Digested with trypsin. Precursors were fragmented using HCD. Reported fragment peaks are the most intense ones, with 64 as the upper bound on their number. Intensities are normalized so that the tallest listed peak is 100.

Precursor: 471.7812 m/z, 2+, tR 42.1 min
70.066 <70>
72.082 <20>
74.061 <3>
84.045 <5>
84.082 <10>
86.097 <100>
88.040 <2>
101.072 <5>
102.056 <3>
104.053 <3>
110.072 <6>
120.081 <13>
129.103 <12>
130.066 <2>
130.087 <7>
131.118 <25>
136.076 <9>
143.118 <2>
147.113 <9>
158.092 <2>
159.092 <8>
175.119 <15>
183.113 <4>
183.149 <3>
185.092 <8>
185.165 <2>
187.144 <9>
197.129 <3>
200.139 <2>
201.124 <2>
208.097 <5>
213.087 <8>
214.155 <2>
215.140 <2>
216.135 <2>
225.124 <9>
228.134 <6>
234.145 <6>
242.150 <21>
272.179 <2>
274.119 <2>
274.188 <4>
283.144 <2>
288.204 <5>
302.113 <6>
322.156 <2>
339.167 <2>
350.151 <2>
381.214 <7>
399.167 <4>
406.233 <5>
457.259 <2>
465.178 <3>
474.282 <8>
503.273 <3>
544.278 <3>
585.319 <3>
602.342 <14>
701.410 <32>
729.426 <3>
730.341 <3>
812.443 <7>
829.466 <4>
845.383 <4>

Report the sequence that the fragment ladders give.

Precursor record: m/z 471.7812 | charge 2+ | neutral mass 941.548 Da.

y series read C-terminus first; origin at water plus a proton (19.018):
y1 175.119: +156.101 = R
y2 288.204: +113.085 = L/I
y3 474.282: +186.078 = W
y4 602.342: +128.060 = Q
y5 701.410: +99.068 = V
y6 829.466: +128.056 = Q
From the last y ion to the intact peptide (MH+): 113.09 = L/I

Peptide matched to the spectrum: LQVQWIR, computed mass 941.545 Da. The ladders do not distinguish L from I.

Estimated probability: 99%
Peaks accounted for:
* 175.119 = y1
* 288.204 = y2
* 474.282 = y3
* 602.342 = y4
* 701.410 = y5
* 829.466 = y6
* 242.150 = b2
* 158.092 = y1-17
* 457.259 = y3-17
* 585.319 = y4-17
* 812.443 = y6-17
* 225.124 = b2-17
* 214.155 = a2
* 200.139 = internal QV-28
* 228.134 = internal QV
* 72.082 = imm(V)
* 84.045 = imm(Q-17)
* 86.097 = imm(L/I)
* 101.072 = imm(Q)
* 159.092 = imm(W)